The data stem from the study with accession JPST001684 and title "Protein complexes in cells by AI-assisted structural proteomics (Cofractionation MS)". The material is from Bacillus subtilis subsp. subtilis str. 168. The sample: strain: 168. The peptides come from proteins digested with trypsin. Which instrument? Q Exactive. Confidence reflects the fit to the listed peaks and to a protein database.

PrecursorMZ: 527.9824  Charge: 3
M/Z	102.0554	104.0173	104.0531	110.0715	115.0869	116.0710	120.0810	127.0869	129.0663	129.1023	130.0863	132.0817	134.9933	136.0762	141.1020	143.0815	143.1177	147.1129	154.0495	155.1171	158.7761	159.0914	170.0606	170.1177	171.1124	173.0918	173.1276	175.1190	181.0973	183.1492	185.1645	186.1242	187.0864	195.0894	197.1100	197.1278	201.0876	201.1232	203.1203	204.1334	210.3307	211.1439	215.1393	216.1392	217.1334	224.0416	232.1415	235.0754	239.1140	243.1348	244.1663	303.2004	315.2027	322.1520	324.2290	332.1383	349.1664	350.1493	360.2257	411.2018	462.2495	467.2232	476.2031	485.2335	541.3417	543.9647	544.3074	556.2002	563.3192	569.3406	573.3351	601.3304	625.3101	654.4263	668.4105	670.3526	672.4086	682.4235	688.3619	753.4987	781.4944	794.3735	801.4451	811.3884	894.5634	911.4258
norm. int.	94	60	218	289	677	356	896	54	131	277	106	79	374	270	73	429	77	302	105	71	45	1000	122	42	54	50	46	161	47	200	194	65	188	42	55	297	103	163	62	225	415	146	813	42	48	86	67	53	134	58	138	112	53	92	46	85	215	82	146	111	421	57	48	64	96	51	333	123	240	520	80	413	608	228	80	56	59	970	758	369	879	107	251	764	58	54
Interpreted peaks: [(147.1129, "y1 +K"), (204.1334, "y2 +G"), (303.2004, "y3 +V"), (360.2257, "y4 +G"), (544.3074, "y6 +PS"), (601.3304, "y7 +G"), (688.3619, "y8 +S"), (801.4451, "y9 +L"), (569.3406, "b5"), (682.4235, "b6 +I"), (781.4944, "b7 +V"), (129.1023, "y1-H2O"), (130.0863, "y1-NH3"), (186.1242, "y2-H2O"), (670.3526, "y8-H2O"), (102.0554, "a1"), (541.3417, "a5"), (654.4263, "a6"), (753.4987, "a7")]
Rank 1: ERGLLIVLSGPSGVGK
Conf.: confident
Calculated mass: 1580.9250 Da | Error: +0.2 ppm | Explained intensity: 33% | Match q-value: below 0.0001 | Source protein: Guanylate kinase (gmk, O34328) | Species: Bacillus subtilis